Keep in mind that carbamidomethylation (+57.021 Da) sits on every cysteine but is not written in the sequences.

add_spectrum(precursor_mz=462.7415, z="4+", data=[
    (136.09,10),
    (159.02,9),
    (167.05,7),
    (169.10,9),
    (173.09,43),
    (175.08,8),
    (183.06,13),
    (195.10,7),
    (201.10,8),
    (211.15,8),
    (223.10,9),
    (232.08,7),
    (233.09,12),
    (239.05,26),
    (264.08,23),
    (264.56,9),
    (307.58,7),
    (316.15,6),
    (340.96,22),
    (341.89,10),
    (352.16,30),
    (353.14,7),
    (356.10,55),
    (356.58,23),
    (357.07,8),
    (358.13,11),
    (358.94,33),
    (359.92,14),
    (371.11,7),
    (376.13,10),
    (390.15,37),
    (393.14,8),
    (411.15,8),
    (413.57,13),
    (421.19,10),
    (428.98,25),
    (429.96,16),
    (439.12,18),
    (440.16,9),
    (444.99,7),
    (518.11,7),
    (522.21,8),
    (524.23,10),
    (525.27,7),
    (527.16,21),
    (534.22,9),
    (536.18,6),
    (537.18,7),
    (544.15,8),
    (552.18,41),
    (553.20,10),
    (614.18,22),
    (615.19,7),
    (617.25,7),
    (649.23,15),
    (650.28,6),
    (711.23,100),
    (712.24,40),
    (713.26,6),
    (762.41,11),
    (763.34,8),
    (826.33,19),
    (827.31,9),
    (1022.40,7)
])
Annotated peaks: 711.23 y7, 356.10 y7++, 173.09 a2, 552.18 b5, 712.24 y7 isotope, 390.15 y4, 264.08 y5++, 614.18 y6, 527.16 y5, 826.33 y8, 439.12 b4, 649.23 b6, 413.57 y8++, 183.06 b2-H2O, 762.41 b7, 421.19 b4-H2O, 524.23 a5, 553.20 b5 isotope, 534.22 b5-H2O, 827.31 y8 isotope, 411.15 a4, 201.10 b2, 175.08 y1, 1022.40 b9, 232.08 y2, 615.19 y6 isotope, 307.58 y6++, 167.05 y3++, 650.28 b6 isotope
Peptide call: SLTHLPIM(ox)IDPSHGTGR (confident, 99%)
Modifications: oxidation on M8 | Precursor error: +0.5 ppm | Intensity explained: 59% | Bonds covered: 13 of 16 | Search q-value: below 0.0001 | Species: Trichodesmium erythraeum | Neutral mass: 1846.937 Da

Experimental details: Biological source: Trichodesmium erythraeum IMS101. The sample: strain: IMS101. The protease here was trypsin. What were the spectra measured on? Orbitrap Fusion. MS2 resolution: low (0.5 m/z tolerance).